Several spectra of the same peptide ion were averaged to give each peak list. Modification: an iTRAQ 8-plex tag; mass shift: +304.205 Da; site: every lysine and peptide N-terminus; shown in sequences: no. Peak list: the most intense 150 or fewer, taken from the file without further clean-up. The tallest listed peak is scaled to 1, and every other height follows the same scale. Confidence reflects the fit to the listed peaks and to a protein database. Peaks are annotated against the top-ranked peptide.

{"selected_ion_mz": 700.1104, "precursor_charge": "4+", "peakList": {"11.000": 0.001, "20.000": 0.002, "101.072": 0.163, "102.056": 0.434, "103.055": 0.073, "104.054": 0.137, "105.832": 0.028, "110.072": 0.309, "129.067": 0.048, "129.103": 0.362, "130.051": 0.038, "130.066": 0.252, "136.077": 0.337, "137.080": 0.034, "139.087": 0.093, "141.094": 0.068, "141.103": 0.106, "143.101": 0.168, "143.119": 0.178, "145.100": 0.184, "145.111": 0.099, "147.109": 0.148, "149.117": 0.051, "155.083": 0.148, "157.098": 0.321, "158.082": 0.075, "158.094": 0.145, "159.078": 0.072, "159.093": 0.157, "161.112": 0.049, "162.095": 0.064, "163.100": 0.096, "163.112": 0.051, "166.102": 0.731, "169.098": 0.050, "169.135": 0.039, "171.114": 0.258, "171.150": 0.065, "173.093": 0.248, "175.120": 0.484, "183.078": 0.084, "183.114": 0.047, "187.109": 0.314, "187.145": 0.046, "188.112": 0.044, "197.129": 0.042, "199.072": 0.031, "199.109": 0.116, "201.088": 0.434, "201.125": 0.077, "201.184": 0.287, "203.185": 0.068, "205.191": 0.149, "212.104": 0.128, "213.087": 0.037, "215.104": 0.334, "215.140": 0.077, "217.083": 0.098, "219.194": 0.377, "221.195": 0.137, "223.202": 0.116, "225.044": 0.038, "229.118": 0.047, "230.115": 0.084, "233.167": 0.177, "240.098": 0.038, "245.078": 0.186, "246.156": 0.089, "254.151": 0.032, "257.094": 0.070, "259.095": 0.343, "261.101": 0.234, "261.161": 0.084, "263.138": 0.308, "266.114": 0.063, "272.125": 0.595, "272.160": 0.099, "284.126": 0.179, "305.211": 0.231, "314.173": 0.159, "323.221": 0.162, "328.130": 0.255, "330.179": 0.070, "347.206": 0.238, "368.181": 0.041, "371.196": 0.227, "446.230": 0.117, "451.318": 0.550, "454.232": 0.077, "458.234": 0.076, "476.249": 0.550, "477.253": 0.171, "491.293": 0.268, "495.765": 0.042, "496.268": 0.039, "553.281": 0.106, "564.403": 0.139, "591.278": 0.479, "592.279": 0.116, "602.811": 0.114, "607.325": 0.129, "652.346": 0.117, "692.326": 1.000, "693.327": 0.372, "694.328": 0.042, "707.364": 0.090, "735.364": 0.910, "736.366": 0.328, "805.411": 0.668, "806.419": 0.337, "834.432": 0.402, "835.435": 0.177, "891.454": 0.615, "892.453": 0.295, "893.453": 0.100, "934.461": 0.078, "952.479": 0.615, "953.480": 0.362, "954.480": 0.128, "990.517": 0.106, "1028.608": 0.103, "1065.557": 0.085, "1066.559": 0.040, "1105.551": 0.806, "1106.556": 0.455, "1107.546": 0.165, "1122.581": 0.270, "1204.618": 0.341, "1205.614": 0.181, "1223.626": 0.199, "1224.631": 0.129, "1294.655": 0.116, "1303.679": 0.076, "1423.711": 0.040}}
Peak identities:
ion	m/z
E immonium	102.056
internal-VG-CO	129.103
internal-VA-CO	143.119
internal-AT-CO	145.100
internal-AT-H2O	155.083
internal-VG	157.098
y1-NH3	158.094
internal-TG	159.078
W immonium	159.093
internal-VA	171.114
internal-AT	173.093
y1	175.120
internal-AE-H2O	183.078
internal-VD-CO	187.109
internal-LT-CO	187.145
internal-VD-CO isotope	188.112
internal-LT-H2O	197.129
internal-TD-H2O	199.072
internal-AE	201.088
internal-EV-CO	201.125
internal-VD	215.104
internal-LT	215.140
internal-TD	217.083
internal-EV	229.118
y4-NH3++	230.115
internal-LF-CO	233.167
internal-DE	245.078
y2	246.156
internal-TGL-H2O	254.151
internal-LF	261.161
internal-GVD	272.125
internal-TGL	272.160
tag ion	305.211
internal-VDV	314.173
y3-NH3	330.179
y3	347.206
internal-VGVD	371.196
y4-H2O	458.234
y4	476.249
y4 isotope	477.253
b1	491.293
y10-NH3++	553.281
y5	591.278
y5 isotope	592.279
y6	692.326
y6 isotope	693.327
y6 2nd isotope	694.328
a3	707.364
b3	735.364
b3 isotope	736.366
y7	805.411
y7 isotope	806.419
b4	834.432
b4 isotope	835.435
b5	891.454
b5 isotope	892.453
b5 2nd isotope	893.453
y8-H2O	934.461
y8	952.479
y8 isotope	953.480
y8 2nd isotope	954.480
b6	990.517
y9	1065.557
y9 isotope	1066.559
b7	1105.551
b7 isotope	1106.556
b7 2nd isotope	1107.546
y10	1122.581
b8	1204.618
b8 isotope	1205.614
y11	1223.626
y11 isotope	1224.631
y12	1294.655
b9	1303.679
y13	1423.711
Proposed sequence: WDEVGVDVVAEATGLFLTDETAR (prob. 0.99)
Modifications: only the fixed ones | Monoisotopic mass: 2796.4125 Da | Species: Escherichia coli | Order taken from the database: D2-E3

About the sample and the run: Sample source (organism): Escherichia coli. Fragmentation: HCD.